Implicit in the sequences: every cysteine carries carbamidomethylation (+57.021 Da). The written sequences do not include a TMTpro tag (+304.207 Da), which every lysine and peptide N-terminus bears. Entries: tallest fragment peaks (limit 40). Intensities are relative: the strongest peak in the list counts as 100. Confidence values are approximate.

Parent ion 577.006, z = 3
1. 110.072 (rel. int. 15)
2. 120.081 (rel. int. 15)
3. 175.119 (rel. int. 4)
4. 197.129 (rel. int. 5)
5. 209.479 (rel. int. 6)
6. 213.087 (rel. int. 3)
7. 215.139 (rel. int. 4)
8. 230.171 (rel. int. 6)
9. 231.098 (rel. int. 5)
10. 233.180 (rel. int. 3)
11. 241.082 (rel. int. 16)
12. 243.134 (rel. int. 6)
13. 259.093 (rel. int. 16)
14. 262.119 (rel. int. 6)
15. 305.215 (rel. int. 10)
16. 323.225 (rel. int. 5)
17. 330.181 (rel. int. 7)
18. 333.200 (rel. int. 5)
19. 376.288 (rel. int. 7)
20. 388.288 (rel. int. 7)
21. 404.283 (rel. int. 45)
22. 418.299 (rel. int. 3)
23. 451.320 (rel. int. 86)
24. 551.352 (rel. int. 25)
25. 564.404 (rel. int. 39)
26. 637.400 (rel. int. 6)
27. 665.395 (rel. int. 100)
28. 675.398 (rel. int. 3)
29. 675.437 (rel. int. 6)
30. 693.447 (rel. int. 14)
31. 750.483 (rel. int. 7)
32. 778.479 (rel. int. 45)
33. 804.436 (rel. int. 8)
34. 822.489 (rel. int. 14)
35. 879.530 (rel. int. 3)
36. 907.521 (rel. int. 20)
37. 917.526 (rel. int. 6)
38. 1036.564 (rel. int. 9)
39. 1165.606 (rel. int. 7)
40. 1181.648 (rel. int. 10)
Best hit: VFNLEEELK
Match confidence: 0.99
Elemental formula: C67[13C]14H131N13[15N]4O23
Monoisotopic mass: 1727.9955 Da
Protein match: Rho-associated protein kinase 2-like (LOC103067213, A0A9F2WJF1)
Taxon: Python bivittatus
Precursor neutral mass: 1727.996 Da
Explained peaks:
  665.395 b3
  451.320 y1
  404.283 b1
  778.479 b4
  564.404 y2
  551.352 b2
  907.521 b5
  241.082 int(EE-H2O)
  259.093 int(EE)
  120.081 imm(F)
  822.489 y4
  693.447 y3
  305.215 cleaved tag
  1036.564 b6
  376.288 a1
  750.483 a4
  1165.606 b7
  243.134 int(LE)
  637.400 a3
  262.119 int(FN)
  675.437 y3-H2O
  231.098 int(EE-CO)
  215.139 int(LE-CO)
  879.530 a5

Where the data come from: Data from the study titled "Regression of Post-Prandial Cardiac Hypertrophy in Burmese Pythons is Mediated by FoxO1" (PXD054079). Sample origin: Python bivittatus. Sample details: material: heart ventricle tissue; mixed: pooled feeding timepoints (TMT multiplex). The proteins were cleaved with trypsin. Data were collected on Q Exactive HF-X. These are deconvoluted peaks, so an ion of higher charge, the precursor included, can appear at its 1+ m/z.